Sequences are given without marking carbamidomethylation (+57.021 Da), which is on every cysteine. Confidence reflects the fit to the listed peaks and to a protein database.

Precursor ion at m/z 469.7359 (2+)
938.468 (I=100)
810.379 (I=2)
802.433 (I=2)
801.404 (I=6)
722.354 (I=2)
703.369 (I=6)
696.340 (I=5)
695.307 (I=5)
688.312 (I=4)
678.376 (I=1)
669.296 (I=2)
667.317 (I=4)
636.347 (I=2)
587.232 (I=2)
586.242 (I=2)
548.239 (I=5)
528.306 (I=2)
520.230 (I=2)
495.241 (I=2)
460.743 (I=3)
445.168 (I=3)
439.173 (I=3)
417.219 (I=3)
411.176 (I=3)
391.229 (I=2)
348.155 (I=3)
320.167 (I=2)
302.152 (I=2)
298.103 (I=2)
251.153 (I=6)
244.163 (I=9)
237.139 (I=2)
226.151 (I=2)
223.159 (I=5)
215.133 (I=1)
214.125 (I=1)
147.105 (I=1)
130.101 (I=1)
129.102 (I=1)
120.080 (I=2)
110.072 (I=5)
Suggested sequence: HICHFPK - 99%
Modified residues: only the fixed ones
Precursor error: -2.1 ppm
Explained intensity: 78%
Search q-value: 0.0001
Residues whose order the peaks leave open: P6-K7
Labelled peaks:
mz,ion
110.072,Imm-H
120.080,Imm-F
129.102,y1-H2O
223.159,a2
226.151,y2-H2O
244.163,y2
251.153,b2
348.155,b5^2
391.229,y3
411.176,b3
445.168,internal CHF
460.743,parent-H2O^2
528.306,y4
548.239,b4
667.317,a5
688.312,y5
695.307,b5
801.404,y6
938.468,parent

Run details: Cleavage enzyme: trypsin.